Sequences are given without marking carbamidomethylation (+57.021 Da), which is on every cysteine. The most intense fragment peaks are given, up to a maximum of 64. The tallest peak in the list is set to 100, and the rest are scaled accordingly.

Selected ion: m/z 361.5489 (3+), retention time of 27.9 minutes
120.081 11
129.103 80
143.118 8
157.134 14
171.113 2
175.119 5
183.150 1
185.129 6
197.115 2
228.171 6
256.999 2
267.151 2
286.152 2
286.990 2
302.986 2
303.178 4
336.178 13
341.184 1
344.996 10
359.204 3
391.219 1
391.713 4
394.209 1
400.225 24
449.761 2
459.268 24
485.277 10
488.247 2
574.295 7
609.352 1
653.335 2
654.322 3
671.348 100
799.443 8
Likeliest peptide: LAVKPDGVQR - 99%
Theoretical neutral mass: 1081.6244 Da | Precursor error: +0.4 ppm | Share of listed intensity explained: 68% | Bond coverage: 8 of 9 | From protein: Nucleoside diphosphate kinase 3 (NME3, Q13232) | Protein's organism: Homo sapiens | Measured neutral mass: 1081.625 Da
Fragment ions: AV-CO internal = 143.118, a2 = 157.134, AV internal = 171.113, y1 = 175.119, b2 = 185.129, VK internal = 228.171, y7(3+) = 267.151, y2-NH3 = 286.152, y2 = 303.178, y6(2+) = 336.178, KPD internal = 341.184, y7-H2O(2+) = 391.219, y7-NH3(2+) = 391.713, y7(2+) = 400.225, y8(2+) = 449.761, y4 = 459.268, y9(2+) = 485.277, y5 = 574.295, y6-H2O = 653.335, y6-NH3 = 654.322, y6 = 671.348, y7 = 799.443

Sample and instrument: The sample is from Homo sapiens. Fragmentation by HCD.